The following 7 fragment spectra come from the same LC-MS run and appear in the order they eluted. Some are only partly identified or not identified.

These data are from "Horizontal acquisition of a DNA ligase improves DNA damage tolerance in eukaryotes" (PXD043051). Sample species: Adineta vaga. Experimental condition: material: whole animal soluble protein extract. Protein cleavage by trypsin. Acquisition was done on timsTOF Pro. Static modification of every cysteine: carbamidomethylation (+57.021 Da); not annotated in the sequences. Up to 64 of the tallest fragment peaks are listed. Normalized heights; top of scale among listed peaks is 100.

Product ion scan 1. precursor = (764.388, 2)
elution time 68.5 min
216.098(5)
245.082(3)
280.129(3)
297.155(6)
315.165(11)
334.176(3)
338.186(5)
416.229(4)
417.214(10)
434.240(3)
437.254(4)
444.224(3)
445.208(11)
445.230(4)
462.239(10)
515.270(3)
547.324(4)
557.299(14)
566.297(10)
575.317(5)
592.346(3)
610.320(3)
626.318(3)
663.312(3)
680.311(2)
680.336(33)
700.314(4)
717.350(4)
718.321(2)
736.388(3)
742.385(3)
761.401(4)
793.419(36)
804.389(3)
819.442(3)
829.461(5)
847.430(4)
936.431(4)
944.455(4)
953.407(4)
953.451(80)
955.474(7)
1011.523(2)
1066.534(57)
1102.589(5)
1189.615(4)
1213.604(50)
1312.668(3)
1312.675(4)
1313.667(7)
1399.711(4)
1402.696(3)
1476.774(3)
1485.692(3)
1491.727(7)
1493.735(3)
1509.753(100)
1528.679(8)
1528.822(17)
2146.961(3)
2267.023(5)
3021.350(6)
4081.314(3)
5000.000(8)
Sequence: QSVFLCLNEVYR
How sure: 99%
Could also be: none close
Calculated monoisotopic mass: 1526.7551 Da | Matched intensity: 59% | Bonds covered: 10 of 11 | Precursor neutral mass: 1526.761 Da
Identified fragments: 216.098 (b2), 297.155 (b3-18), 315.165 (b3), 334.176 (int. SVF), 338.186 (y2), 434.240 (a4), 437.254 (y3), 444.224 (b4-18), 445.208 (b4-17), 462.239 (b4), 547.324 (a5), 557.299 (b5-18), 566.297 (y4), 575.317 (b5), 663.312 (y5-17), 680.336 (y5), 717.350 (b6-18), 718.321 (b6-17), 793.419 (y6), 936.431 (y7-17), 944.455 (b8-18), 953.451 (y7), 1066.534 (y8), 1213.604 (y9), 1312.675 (y10), 1399.711 (y11)

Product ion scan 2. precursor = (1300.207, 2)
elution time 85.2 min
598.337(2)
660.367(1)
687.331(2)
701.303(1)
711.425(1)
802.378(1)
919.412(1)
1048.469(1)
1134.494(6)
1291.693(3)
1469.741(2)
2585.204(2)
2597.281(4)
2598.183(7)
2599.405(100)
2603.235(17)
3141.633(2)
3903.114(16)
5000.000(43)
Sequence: LAAFSLGINYPNQASAPHLILGGFK
How sure: 60%
Could also be: none close
Precursor neutral mass: 2598.399 Da
Identified fragments: 660.367 (b7), 1291.693 (precursor-17^2), 2599.405 (precursor)

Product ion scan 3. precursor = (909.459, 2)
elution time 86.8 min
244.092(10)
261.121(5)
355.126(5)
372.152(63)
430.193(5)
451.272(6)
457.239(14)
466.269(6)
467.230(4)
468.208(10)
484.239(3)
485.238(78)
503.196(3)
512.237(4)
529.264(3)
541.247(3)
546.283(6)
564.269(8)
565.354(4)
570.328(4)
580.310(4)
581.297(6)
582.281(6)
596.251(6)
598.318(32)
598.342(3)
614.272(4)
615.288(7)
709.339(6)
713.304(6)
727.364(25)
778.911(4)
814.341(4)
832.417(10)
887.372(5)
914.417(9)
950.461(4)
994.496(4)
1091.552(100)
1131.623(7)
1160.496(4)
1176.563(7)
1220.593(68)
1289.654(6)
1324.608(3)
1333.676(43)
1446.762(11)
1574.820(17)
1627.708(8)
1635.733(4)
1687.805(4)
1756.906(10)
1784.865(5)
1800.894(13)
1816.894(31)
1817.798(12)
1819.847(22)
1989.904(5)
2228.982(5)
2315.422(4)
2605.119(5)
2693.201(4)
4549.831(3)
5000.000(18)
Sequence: DQQIIEPDWEIYLR
How sure: 99%
Could also be: none close
Calculated monoisotopic mass: 1816.8996 Da | Matched intensity: 64% | Bonds covered: 7 of 13 | Precursor neutral mass: 1816.903 Da
Identified fragments: 244.092 (b2), 355.126 (b3-17), 372.152 (b3), 451.272 (y3), 457.239 (a4), 467.230 (b4-18), 468.208 (b4-17), 485.238 (b4), 546.283 (y8^2), 570.328 (a5), 580.310 (b5-18), 581.297 (b5-17), 598.318 (b5), 727.364 (b6), 778.911 (y12-18^2), 994.496 (y7), 1091.552 (y8), 1220.593 (y9), 1333.676 (y10), 1446.762 (y11), 1574.820 (y12)

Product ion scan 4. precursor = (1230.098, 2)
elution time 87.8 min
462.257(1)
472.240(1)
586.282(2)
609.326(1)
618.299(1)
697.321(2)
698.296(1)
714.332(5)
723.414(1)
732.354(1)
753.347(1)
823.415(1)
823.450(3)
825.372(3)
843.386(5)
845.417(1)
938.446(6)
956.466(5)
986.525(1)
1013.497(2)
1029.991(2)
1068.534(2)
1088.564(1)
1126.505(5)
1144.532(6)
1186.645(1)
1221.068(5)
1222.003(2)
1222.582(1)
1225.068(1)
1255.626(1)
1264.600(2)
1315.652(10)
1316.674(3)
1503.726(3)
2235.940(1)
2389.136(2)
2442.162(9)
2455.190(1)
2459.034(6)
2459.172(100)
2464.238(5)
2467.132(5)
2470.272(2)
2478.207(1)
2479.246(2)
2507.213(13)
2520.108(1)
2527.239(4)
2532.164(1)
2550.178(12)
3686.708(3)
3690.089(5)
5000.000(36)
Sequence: LTADANEQLGMPMTYTLFESVK
How sure: 99%
Could also be: none close
Calculated monoisotopic mass: 2458.1760 Da | Matched intensity: 53% | Bonds covered: 11 of 21 | Precursor neutral mass: 2458.181 Da
Identified fragments: 462.257 (y4), 472.240 (b5), 586.282 (b6), 609.326 (y5), 697.321 (b7-18), 698.296 (b7-17), 823.450 (y7), 825.372 (b8-18), 843.386 (b8), 938.446 (b9-18), 956.466 (b9), 986.525 (y8), 1013.497 (b10), 1029.991 (y18^2), 1126.505 (b11-18), 1144.532 (b11), 1315.652 (y11), 1503.726 (y13), 2459.172 (precursor)

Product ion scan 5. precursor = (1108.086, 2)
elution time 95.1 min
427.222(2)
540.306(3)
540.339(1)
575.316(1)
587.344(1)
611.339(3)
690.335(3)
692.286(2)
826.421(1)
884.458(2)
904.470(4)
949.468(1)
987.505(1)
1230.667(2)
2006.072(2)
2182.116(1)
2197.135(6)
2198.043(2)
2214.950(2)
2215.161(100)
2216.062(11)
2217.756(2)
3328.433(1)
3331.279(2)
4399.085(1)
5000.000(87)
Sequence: LPSEIACLTNLVTLDLSNNK
How sure: 65%
Could also be: LPSEIACLTNLVTLDISNNK (prob. 25%)
Precursor neutral mass: 2214.157 Da
Identified fragments for the leading candidate: 427.222 (b4), 540.306 (b5), 575.316 (y5), 611.339 (b6), 690.335 (y6), 884.458 (b8), 904.470 (y8), 1230.667 (y11), 2215.161 (precursor)

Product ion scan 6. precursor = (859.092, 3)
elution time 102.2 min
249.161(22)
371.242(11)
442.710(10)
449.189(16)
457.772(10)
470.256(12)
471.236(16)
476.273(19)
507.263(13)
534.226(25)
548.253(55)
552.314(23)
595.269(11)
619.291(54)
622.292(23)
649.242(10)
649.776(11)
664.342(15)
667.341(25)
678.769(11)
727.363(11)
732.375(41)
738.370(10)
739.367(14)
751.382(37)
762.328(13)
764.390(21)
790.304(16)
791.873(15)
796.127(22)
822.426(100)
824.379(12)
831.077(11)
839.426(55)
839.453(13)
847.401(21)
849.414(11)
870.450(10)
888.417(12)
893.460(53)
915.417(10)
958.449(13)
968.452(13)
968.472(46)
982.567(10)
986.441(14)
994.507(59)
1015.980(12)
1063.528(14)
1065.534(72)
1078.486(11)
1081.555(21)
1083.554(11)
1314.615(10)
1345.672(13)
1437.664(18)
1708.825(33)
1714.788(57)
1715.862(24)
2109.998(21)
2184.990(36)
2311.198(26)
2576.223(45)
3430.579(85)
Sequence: SNAEDIVQEMLTYLETADYTIR
How sure: 90%
Could also be: none close
Calculated monoisotopic mass: 2574.2159 Da | Matched intensity: 15% | Bonds covered: 8 of 21 | Precursor neutral mass: 2574.254 Da
Identified fragments: 371.242 (y3-18), 552.314 (y4), 667.341 (y5), 738.370 (y6), 839.426 (y7), 958.449 (a9), 968.472 (y8), 986.441 (b9), 1081.555 (y9), 1345.672 (y11)

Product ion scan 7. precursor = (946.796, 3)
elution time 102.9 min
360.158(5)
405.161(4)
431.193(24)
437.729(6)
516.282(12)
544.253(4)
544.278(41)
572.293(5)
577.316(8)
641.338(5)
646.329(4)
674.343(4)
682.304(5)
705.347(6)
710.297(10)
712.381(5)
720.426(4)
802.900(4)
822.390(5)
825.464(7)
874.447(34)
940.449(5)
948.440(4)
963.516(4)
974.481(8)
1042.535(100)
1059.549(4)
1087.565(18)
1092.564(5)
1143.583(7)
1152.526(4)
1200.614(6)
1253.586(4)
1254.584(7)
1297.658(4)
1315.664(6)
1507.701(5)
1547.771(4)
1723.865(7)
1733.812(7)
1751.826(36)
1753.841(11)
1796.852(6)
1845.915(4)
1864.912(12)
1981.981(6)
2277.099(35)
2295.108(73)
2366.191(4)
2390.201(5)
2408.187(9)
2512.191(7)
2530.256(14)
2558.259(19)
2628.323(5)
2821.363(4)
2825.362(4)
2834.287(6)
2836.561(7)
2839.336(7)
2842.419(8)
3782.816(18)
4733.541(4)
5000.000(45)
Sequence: DFPALPWFLPFCFGTPAPADTMIAR
How sure: 99%
Could also be: none close
Calculated monoisotopic mass: 2837.3710 Da | Matched intensity: 66% | Bonds covered: 12 of 24 | Precursor neutral mass: 2837.366 Da
Identified fragments: 360.158 (b3), 405.161 (int. PFC), 431.193 (b4), 437.729 (y8^2), 516.282 (a5), 544.278 (b5), 572.293 (y11^2), 641.338 (b6), 674.343 (y13^2), 710.297 (int. PFCFGT), 712.381 (int. PALPWF), 874.447 (y8), 974.481 (b8), 1042.535 (y10), 1087.565 (b9), 1143.583 (y11), 1200.614 (y12), 1507.701 (y14), 1733.812 (y16-18), 1751.826 (y16), 1796.852 (b15), 1864.912 (y17), 2277.099 (y20-18), 2295.108 (y20), 2390.201 (y21-18), 2408.187 (y21), 2558.259 (y23-18)